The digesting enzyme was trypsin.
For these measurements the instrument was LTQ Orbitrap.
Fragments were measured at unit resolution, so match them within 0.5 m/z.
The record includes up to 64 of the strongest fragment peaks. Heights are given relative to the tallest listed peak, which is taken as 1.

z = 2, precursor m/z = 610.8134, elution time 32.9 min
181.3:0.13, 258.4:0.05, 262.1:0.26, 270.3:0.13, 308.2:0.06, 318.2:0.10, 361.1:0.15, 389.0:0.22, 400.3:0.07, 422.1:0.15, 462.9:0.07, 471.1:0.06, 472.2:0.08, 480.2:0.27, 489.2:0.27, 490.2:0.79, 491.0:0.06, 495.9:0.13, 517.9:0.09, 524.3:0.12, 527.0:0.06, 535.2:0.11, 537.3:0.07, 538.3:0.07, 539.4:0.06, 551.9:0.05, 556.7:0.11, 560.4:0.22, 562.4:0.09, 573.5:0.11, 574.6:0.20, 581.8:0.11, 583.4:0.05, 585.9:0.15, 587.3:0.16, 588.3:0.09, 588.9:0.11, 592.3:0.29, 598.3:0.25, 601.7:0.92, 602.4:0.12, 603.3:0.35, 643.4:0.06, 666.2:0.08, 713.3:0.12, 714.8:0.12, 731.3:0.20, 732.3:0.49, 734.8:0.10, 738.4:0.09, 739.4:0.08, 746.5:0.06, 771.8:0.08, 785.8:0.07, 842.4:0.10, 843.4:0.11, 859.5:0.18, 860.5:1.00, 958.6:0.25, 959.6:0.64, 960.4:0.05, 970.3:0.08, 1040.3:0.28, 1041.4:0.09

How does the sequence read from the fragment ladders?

Precursor neutral mass is 1219.612 Da (m/z 610.8134, charge state 2+).

Series: y; read from: C-terminus; start: water plus a proton (19.018):
y2 318.2: +299.2 = a gap that may be L/I + W (this step gives no order)
y4 490.2: +172.0 = a gap that may be A + T, or D + G (this step gives no order)
y5 603.3: +113.1 = L/I
y6 732.3: +129.0 = E
y7 860.5: +128.2 = K/Q
y8 959.6: +99.1 = V
From the last y ion to the intact peptide (MH+): 261.0 = a gap that may be C(+57.02) + T, or F + N, or M(+15.99) + N (this step gives no order)

b ladder, starting at 1.007 for a proton, read from the N-terminus:
b2 262.1: +261.1 = a gap that may be C(+57.02) + T, or F + N, or M(+15.99) + N (this step gives no order)
b3 361.1: +99.0 = V
b4 489.2: +128.1 = K/Q
b6 731.3: +242.1 = a gap that may be E + L/I, or K/Q + N (this step gives no order)
b(n) 1040.3: +309.0 = a gap (residues unknown)
MH+ less water exceeds the last b ion by 162.3, corresponding to a gap (residues unknown)

b 1040.3 plus y 318.2 differs from the neutral mass plus two protons by 136.9 = H

Putting the steps together: [gap 261.1]V(K/Q)EL[gap 172.0]H[gap 162.3]. This is not a full sequence. L stands for leucine or isoleucine, which have the same mass.

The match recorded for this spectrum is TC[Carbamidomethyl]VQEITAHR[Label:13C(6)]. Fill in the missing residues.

TC[Carbamidomethyl] accounts for the 261.1 gap (calc. 261.078).
TA accounts for the 172.0 gap (calc. 172.085).
R[Label:13C(6)] accounts for the 162.3 gap (calc. 162.121).
Peptide mass: 1219.607 Da (calculated).

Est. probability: 99%
Peaks accounted for:
b2	262.1
y2	318.2
b3	361.1
b4-H2O	471.1
b4-NH3	472.2
y8²⁺	480.2
b4	489.2
y4	490.2
y9²⁺	560.4
p-H2O²⁺	601.7
y5	603.3
b6-H2O	713.3
b6	731.3
y6	732.3
y7-NH3	843.4
y7	860.5
y8	959.6
y8 iso1	960.4
b9	1040.3
b9 iso1	1041.4